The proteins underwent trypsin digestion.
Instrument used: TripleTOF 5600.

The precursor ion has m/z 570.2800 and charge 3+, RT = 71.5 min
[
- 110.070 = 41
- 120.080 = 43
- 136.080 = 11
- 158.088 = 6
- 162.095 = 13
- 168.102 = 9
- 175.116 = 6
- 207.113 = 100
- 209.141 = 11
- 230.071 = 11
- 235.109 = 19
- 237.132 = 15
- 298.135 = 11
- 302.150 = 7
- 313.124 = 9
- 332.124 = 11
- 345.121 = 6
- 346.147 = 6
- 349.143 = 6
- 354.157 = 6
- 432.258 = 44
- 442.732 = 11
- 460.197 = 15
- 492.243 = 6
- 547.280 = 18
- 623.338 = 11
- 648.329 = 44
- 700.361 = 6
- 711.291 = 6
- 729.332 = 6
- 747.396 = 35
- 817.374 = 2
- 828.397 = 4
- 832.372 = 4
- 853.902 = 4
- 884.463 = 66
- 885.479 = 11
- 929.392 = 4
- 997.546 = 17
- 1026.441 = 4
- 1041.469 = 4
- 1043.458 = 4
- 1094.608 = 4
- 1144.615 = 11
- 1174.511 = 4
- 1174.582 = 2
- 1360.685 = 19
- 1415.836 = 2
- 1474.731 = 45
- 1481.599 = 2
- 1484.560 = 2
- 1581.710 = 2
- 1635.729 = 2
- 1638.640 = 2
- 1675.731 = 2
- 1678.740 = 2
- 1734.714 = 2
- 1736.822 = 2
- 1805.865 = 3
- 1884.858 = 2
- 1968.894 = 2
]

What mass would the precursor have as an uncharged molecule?
Neutral mass = 3 × (m/z − 1.00728) = 1707.818 Da.

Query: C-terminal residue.
R = arginine.

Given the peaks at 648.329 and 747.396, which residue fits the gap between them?
That is a gap of 99.067, so it matches valine (V) (residue mass 99.068).

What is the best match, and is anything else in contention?
SFNDTFIHVTDLSGR 99%

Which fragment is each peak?
175.12 = y1, 432.26 = y4, 547.28 = y5, 648.33 = y6, 747.40 = y7, 884.46 = y8, 442.73 = y8++, 997.55 = y9, 1144.62 = y10, 623.34 = y11++, 1360.69 = y12, 1474.73 = y13, 235.11 = b2, 302.15 = y3-NH3, 332.12 = b3-NH3, 207.11 = a2, 110.07 = imm. H, 120.08 = imm. F

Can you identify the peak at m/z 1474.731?
You are looking at y13 at m/z 1474.731, which corresponds to the last 13 residues (NDTFIHVTDLSGR), charge 1+.

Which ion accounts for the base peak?
Peak at m/z 207.113, assigned a2: the first 2 residues (SF), charge 1+, minus CO.

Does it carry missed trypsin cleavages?
No missed sites.

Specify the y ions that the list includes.
y1, y4, y5, y6, y7, y8, y9, y10, y11, y12 and y13.